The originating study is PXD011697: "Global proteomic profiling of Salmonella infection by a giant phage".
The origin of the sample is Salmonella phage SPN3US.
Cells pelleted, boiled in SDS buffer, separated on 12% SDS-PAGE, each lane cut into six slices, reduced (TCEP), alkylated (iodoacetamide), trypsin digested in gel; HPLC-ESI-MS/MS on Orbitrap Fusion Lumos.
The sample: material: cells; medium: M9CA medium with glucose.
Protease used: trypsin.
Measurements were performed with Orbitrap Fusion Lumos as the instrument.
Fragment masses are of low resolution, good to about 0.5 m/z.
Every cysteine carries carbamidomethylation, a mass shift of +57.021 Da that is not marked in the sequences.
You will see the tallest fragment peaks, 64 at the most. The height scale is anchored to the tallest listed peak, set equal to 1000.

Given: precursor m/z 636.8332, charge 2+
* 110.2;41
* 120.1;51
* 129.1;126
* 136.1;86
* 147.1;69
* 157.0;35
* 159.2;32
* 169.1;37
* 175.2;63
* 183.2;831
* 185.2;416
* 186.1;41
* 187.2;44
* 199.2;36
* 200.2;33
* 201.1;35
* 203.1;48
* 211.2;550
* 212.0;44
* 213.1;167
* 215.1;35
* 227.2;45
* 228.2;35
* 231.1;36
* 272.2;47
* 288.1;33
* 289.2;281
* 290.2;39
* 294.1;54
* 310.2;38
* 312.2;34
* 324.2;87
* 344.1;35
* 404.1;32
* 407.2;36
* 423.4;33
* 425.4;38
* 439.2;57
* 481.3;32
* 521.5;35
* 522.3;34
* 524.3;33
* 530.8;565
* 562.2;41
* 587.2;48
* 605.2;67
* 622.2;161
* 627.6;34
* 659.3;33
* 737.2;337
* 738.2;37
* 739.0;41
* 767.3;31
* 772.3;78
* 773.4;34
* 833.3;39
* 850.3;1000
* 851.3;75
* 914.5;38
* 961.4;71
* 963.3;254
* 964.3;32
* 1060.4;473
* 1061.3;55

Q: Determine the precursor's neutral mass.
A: Applying (m/z − 1.00728) × 2 yields 1271.652 Da.

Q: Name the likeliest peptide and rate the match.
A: {"VLPIIDW[Dioxidation]DNR": 0.90}

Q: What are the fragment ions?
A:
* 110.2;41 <none>
* 120.1;51 <none>
* 129.1;126 <none>
* 136.1;86 <none>
* 147.1;69 <none>
* 157.0;35 <y1-H2O>
* 159.2;32 <none>
* 169.1;37 <none>
* 175.2;63 <y1>
* 183.2;831 <none>
* 185.2;416 <a2>
* 186.1;41 <none>
* 187.2;44 <none>
* 199.2;36 <none>
* 200.2;33 <none>
* 201.1;35 <none>
* 203.1;48 <none>
* 211.2;550 <none>
* 212.0;44 <none>
* 213.1;167 <b2>
* 215.1;35 <none>
* 227.2;45 <none>
* 228.2;35 <none>
* 231.1;36 <none>
* 272.2;47 <none>
* 288.1;33 <none>
* 289.2;281 <y2>
* 290.2;39 <none>
* 294.1;54 <none>
* 310.2;38 <b3>
* 312.2;34 <none>
* 324.2;87 <none>
* 344.1;35 <none>
* 404.1;32 <y3>
* 407.2;36 <none>
* 423.4;33 <b4>
* 425.4;38 <none>
* 439.2;57 <none>
* 481.3;32 <none>
* 521.5;35 <none>
* 522.3;34 <none>
* 524.3;33 <none>
* 530.8;565 <y8++>
* 562.2;41 <none>
* 587.2;48 <y9++>
* 605.2;67 <y4-NH3>
* 622.2;161 <y4>
* 627.6;34 <none>
* 659.3;33 <none>
* 737.2;337 <y5>
* 738.2;37 <y5 isotope>
* 739.0;41 <none>
* 767.3;31 <none>
* 772.3;78 <none>
* 773.4;34 <none>
* 833.3;39 <y6-NH3>
* 850.3;1000 <y6>
* 851.3;75 <y6 isotope>
* 914.5;38 <none>
* 961.4;71 <none>
* 963.3;254 <y7>
* 964.3;32 <y7 isotope>
* 1060.4;473 <y8>
* 1061.3;55 <y8 isotope>

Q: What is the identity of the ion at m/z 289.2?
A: The signal at m/z 289.2 corresponds to y2, namely the last 2 residues (NR), charge 1+.

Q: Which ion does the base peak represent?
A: m/z 850.3 is labelled y6, which refers to the last 6 residues (IDWDNR), charge 1+.

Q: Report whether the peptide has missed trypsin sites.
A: Missed cleavages: none.

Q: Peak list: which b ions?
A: b2, b3 and b4.